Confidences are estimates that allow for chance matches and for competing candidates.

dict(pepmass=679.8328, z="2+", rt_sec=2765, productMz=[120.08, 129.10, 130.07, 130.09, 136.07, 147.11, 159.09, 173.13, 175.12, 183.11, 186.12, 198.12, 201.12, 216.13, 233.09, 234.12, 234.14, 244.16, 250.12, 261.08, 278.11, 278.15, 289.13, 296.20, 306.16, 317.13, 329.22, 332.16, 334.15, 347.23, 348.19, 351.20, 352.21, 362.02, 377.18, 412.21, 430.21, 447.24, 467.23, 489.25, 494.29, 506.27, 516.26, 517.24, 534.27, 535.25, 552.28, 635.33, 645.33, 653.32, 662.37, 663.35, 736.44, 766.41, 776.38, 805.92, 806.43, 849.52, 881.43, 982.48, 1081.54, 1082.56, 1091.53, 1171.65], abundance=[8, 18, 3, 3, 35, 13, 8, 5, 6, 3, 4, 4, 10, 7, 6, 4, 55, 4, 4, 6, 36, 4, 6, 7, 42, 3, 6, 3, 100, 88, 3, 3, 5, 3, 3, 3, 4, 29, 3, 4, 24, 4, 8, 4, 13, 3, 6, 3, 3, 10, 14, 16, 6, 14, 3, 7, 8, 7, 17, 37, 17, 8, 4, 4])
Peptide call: YNVTDLTETFR, confident
Theoretical neutral mass: 1357.6514 Da; Share of listed intensity explained: 27%; Protein: Adenosine deaminase-like protein (adal-1, Q8IG39); Protein positions: 370-380; Organism: Caenorhabditis elegans; Measured neutral mass: 1357.651 Da; Order taken from the database: Y1-N2, E8-F10
Labelled peaks: immonium F 120.08 | immonium Y 136.07 | y1 175.12 | a2 250.12 | b2-NH3 261.08 | b2 278.11 | b3 377.18 | y4-H2O 534.27 | y4-NH3 535.25 | y4 552.28 | y5 653.32 | y6 766.41 | y7 881.43 | y8 982.48 | y9 1081.54

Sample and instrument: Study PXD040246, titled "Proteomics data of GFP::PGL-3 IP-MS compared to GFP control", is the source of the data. Taxonomy: Caenorhabditis elegans. Recorded for this sample: material: embryos; treatment: heat stress (26 °C); extract: GFP-Trap immunoprecipitation. Digestion was done with trypsin. The peptide ions were fragmented by HCD; the mass spectrometer was Orbitrap Exploris 480.